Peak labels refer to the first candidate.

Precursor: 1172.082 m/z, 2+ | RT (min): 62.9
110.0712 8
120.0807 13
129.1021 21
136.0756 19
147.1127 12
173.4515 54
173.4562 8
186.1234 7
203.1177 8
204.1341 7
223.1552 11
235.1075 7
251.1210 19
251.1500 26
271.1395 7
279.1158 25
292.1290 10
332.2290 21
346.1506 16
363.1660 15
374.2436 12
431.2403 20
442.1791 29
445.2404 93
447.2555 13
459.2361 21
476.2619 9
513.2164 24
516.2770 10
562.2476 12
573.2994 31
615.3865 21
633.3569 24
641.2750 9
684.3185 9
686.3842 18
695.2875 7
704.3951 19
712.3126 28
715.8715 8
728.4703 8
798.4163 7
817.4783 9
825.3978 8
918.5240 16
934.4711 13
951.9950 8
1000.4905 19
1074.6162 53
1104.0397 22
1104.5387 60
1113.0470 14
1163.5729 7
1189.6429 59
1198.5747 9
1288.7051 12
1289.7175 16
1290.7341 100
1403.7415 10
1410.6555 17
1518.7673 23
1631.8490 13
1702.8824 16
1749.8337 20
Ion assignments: 120.08 imm. F, 129.10 y1-18, 136.08 imm. Y, 147.11 y1, 251.12 a2, 271.14 int(AQA), 279.12 b2, 332.23 y3, 363.17 int(YAQ), 442.18 b3, 447.26 y4, 513.22 b4, 633.36 y6, 641.28 b5, 684.32 a6, 686.38 y7-18, 695.29 b6-17, 704.40 y7, 712.31 b6, 817.48 y8, 825.40 b7, 918.52 y9, 1074.62 y11, 1163.57 p-17^2, 1189.64 y12, 1288.71 y13, 1289.72 y13 M+1, 1403.74 y14, 1518.77 y15, 1631.85 y16, 1702.88 y17
Shortlist:
  FMYAQAIDDVN[Deamidated]GVTLASVDGKK [98%]
Modified residues: deamidation on N11 | Formula: C103H163N25O35S | Calculated mass: 2342.1464 Da | Bonds covered: 17 of 21 | From protein: Large ribosomal subunit protein uL18 (rplR, A0AA86ANT6) | Protein positions: 41-62

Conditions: Organisms in this study: Sulfurospirillum multivorans and Sulfurospirillum cavolei NBRC 109482. Sample conditions: material: cells; extract: crude extract, short SDS gel cleanup. Protease: trypsin. Note that the data were acquired on Orbitrap Fusion with HCD fragmentation.